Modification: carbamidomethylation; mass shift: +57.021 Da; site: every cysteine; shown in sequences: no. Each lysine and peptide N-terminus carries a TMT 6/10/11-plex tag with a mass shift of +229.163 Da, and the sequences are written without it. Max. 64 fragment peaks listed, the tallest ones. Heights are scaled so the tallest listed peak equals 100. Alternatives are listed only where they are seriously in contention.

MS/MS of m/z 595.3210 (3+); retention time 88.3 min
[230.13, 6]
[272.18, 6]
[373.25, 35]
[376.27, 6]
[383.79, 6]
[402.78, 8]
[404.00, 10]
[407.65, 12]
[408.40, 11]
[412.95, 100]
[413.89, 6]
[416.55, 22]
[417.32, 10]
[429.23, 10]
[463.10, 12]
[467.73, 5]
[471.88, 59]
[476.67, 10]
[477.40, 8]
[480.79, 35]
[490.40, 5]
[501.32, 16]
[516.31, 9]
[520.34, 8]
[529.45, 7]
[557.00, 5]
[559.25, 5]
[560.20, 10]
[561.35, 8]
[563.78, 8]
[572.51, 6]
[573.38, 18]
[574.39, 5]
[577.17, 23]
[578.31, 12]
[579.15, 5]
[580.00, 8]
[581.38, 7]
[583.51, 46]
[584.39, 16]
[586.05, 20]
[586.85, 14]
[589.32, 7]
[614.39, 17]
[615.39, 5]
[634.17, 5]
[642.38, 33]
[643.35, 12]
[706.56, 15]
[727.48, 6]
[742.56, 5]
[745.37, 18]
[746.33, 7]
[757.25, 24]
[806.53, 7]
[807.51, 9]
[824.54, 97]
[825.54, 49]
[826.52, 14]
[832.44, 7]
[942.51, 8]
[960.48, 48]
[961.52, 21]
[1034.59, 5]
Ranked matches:
1. AQSGN(deam)GSQPLLQTPR, highly likely
PTMs: deamidation on N5
Intensity explained: 68%
Cleavages seen: 12 of 14
From protein: Protein sprouty homolog 2 (SPRY2, O43597)
Position in protein: 5-19
Measured neutral mass: 1782.941 Da
Residues whose order the peaks leave open: N5-G6, P14-R15
Marked peaks: y2 at 272.18; y3 at 373.25; y7-H2O^2 at 404.00; y7^2 at 412.95; b2 at 429.23; b8-H2O^2 at 471.88; y8^2 at 476.67; b8^2 at 480.79; y4 at 501.32; b3 at 516.31; y9^2 or b9-H2O^2 at 520.34; b9^2 at 529.45; b4 at 573.38; b4 13C at 574.39; b10^2 at 586.05; y5 at 614.39; y5 13C at 615.39; b11^2 at 642.38; b12^2 at 706.56; y6 at 727.48; y14^2 at 742.56; b6 at 745.37; b6 13C at 746.33; b13^2 at 757.25; y7-H2O at 806.53; y7-NH3 at 807.51; y7 at 824.54; y7 13C at 825.54; b7 at 832.44; b8-H2O at 942.51; b8 at 960.48; b8 13C at 961.52

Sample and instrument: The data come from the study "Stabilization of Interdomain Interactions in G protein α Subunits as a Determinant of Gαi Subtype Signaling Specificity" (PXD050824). The sample was sourced from Homo sapiens. The proteins underwent trypsin digestion. Which instrument and fragmentation? Orbitrap Fusion and CID. MS2 resolution: low (0.5 m/z tolerance).